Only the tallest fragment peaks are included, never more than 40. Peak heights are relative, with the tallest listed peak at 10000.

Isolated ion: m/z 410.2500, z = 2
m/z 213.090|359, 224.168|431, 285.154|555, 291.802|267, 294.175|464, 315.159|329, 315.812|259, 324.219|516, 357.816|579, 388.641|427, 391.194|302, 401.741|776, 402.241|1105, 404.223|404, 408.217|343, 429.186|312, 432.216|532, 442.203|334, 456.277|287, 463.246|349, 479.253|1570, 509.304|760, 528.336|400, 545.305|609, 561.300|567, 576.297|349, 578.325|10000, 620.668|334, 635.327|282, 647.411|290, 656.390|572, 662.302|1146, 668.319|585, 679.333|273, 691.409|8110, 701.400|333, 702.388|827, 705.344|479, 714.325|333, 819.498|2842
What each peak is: 408.217 is y3, 479.253 is y4, 578.325 is y5, 691.409 is y6, 391.194 is y3-NH3, 561.300 is y5-NH3, 509.304 is b5-NH3, 401.741 is parent-NH3++, 285.154 is internal VAN
Peptide call: KIVANFK (85%)
PTMs: none
Calculated mass: 818.5014 Da
Matched intensity: 58%
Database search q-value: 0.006
Source protein: Translationally-controlled tumor protein homolog (PDIGIT_LOCUS9633, A0A9W4XQ00)

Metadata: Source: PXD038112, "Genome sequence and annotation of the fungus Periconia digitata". The origin of the sample is Periconia digitata. The sample: strain: Y3 (CNCM I-4278); material: mycelium. Proteins were cut into peptides with trypsin. Analysis was carried out on timsTOF Pro.